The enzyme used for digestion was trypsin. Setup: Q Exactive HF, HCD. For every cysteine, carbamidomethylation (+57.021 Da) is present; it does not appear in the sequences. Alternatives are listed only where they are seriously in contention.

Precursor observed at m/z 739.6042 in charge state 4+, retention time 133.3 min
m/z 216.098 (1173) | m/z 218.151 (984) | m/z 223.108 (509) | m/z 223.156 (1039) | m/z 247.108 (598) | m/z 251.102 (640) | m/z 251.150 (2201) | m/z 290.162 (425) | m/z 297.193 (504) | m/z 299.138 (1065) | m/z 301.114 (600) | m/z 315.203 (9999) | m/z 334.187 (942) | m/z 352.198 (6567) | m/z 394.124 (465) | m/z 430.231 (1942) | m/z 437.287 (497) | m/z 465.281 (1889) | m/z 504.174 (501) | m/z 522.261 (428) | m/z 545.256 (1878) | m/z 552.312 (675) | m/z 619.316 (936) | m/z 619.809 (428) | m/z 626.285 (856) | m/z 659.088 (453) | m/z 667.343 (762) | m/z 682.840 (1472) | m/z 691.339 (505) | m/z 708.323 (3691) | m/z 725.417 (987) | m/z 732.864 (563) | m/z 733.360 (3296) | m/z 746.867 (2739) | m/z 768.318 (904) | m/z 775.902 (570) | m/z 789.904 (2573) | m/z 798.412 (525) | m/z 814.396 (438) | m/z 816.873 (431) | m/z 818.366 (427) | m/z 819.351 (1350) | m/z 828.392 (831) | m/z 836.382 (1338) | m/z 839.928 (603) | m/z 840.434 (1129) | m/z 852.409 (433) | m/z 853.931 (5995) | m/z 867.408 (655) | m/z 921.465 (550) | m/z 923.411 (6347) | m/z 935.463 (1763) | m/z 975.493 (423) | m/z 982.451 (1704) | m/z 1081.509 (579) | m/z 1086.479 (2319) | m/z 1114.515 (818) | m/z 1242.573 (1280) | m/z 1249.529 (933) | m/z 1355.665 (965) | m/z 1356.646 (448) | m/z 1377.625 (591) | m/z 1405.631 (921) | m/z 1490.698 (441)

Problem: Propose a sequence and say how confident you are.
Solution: TIHLSDAEDVRPMLQYYSQYDDPAK
Est. probability: 99%
Alternative assignments: nothing close

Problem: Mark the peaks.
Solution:
- internal-SQ, 216.098
- y2, 218.151
- internal-YS-CO, 223.108
- internal-IH-CO, 223.156
- internal-YS, 251.102
- internal-IH, 251.150
- y3-H2O, 297.193
- y3, 315.203
- b3-H2O, 334.187
- b3, 352.198
- internal-YDD, 394.124
- y4, 430.231
- a4, 437.287
- b4, 465.281
- y5, 545.256
- b5, 552.312
- b11++, 619.316
- b6, 667.343
- y6, 708.323
- b13++, 733.360
- b14++, 789.904
- y7-H2O, 818.366
- y7-NH3, 819.351
- y7, 836.382
- b15++, 853.931
- y8, 923.411
- b16++, 935.463
- b9, 982.451
- b10, 1081.509
- y9, 1086.479
- y10, 1249.529
- y12, 1490.698

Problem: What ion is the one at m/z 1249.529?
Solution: m/z 1249.529 is due to y10, that is, the last 10 residues (YYSQYDDPAK), charge 1+.